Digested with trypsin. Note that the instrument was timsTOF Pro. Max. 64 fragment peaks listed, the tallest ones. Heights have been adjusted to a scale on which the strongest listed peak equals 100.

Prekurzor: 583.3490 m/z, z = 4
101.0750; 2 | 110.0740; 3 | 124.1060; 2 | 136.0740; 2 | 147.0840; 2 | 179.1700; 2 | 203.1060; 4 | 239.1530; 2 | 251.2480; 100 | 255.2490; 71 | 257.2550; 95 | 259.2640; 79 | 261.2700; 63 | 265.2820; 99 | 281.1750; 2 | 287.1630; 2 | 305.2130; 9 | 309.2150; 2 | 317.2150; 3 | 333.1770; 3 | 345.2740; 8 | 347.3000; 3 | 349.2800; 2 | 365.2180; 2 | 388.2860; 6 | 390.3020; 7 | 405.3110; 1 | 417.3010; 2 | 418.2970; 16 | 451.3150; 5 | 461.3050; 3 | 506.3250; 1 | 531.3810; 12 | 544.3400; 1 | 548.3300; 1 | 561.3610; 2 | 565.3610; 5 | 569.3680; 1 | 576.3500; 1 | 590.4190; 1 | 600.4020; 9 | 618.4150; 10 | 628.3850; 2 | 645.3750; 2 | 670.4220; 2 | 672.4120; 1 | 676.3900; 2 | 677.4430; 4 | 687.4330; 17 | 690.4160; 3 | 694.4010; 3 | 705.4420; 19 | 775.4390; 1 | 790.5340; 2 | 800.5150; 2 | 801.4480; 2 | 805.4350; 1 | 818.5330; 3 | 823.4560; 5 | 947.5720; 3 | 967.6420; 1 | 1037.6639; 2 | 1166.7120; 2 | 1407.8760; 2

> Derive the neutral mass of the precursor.
A neutral mass of 2329.367 Da follows from (m/z − 1.00728) × 4.

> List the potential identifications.
[TMTpro]-IISSIEQK[TMTpro]EENK[TMTpro] (99%)

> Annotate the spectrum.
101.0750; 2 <?> | 110.0740; 3 <?> | 124.1060; 2 <?> | 136.0740; 2 <?> | 147.0840; 2 <?> | 179.1700; 2 <?> | 203.1060; 4 <?> | 239.1530; 2 <?> | 251.2480; 100 <?> | 255.2490; 71 <?> | 257.2550; 95 <?> | 259.2640; 79 <?> | 261.2700; 63 <?> | 265.2820; 99 <?> | 281.1750; 2 <?> | 287.1630; 2 <?> | 305.2130; 9 <intact tag> | 309.2150; 2 <?> | 317.2150; 3 <?> | 333.1770; 3 <?> | 345.2740; 8 <?> | 347.3000; 3 <?> | 349.2800; 2 <?> | 365.2180; 2 <?> | 388.2860; 6 <?> | 390.3020; 7 <a1> | 405.3110; 1 <?> | 417.3010; 2 <?> | 418.2970; 16 <b1> | 451.3150; 5 <y1> | 461.3050; 3 <?> | 506.3250; 1 <?> | 531.3810; 12 <b2> | 544.3400; 1 <?> | 548.3300; 1 <y2-17> | 561.3610; 2 <?> | 565.3610; 5 <y2> | 569.3680; 1 <?> | 576.3500; 1 <?> | 590.4190; 1 <a3> | 600.4020; 9 <b3-18> | 618.4150; 10 <b3> | 628.3850; 2 <y5^2> | 645.3750; 2 <?> | 670.4220; 2 <?> | 672.4120; 1 <?> | 676.3900; 2 <y3-18> | 677.4430; 4 <?> | 687.4330; 17 <b4-18> | 690.4160; 3 <?> | 694.4010; 3 <y3> | 705.4420; 19 <b4> | 775.4390; 1 <?> | 790.5340; 2 <a5> | 800.5150; 2 <b5-18> | 801.4480; 2 <?> | 805.4350; 1 <y4-18> | 818.5330; 3 <b5> | 823.4560; 5 <y4> | 947.5720; 3 <b6> | 967.6420; 1 <?> | 1037.6639; 2 <?> | 1166.7120; 2 <?> | 1407.8760; 2 <?>

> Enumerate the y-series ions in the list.
y1, y2, y3, y4 and y5.

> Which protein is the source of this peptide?
14-3-3 protein epsilon (LOC100753603, A0A8C2LRM9), residues 62 to 73.